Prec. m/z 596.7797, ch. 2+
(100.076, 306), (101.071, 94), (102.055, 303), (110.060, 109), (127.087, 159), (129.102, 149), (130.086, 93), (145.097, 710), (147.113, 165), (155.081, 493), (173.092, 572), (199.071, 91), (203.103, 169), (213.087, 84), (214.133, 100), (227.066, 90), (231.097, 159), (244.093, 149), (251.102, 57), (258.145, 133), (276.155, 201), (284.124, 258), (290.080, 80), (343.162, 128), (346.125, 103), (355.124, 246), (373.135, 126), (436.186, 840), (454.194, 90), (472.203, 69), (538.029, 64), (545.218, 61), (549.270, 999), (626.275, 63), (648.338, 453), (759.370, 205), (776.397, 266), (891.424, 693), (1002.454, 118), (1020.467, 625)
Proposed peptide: ATEDQVLC[Carbamidomethyl]EK
Confidence: firm, 99%
Modified residues: carbamidomethylation on C8; Elemental formula: C48H81N13O20S; Monoisotopic mass: 1191.5442 Da; Mass error: +0.6 ppm; Backbone bonds with an ion: 8 of 9; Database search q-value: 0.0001; Source protein: DNA polymerase eta (Polh, Q9JJN0); Stretches of unproven order: A1-T2
Labelled peaks:
| m/z | ion |
|---|---|
| 147.113 | y1 |
| 276.155 | y2 |
| 436.186 | y3 |
| 549.270 | y4 |
| 648.338 | y5 |
| 776.397 | y6 |
| 891.424 | y7 |
| 1020.467 | y8 |
| 173.092 | b2 |
| 545.218 | b5 |
| 129.102 | y1-H2O |
| 130.086 | y1-NH3 |
| 258.145 | y2-H2O |
| 759.370 | y6-NH3 |
| 1002.454 | y8-H2O |
| 155.081 | b2-H2O |
| 284.124 | b3-H2O |
| 626.275 | b6-H2O |
| 145.097 | a2 |
| 203.103 | int TE-CO |
| 213.087 | int TE-H2O |
| 231.097 | int TE |
| 244.093 | int DQ |
| 290.080 | int C[Carbamidomethyl]E |
| 343.162 | int DQV |
| 346.125 | int TED |
| 355.124 | int EDQ-H2O |
| 373.135 | int EDQ |
| 472.203 | int EDQV |
| 101.071 | imm Q |
| 102.055 | imm E |

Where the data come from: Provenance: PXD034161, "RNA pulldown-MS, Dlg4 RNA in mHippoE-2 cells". Organism: Mus musculus. Sample details: strain: mHippoE-2; material: hippocampal cell line lysate; extract: RNA pulldown, streptavidin-agarose, biotin elution. The enzyme used for digestion was trypsin. Run on Q Exactive HF.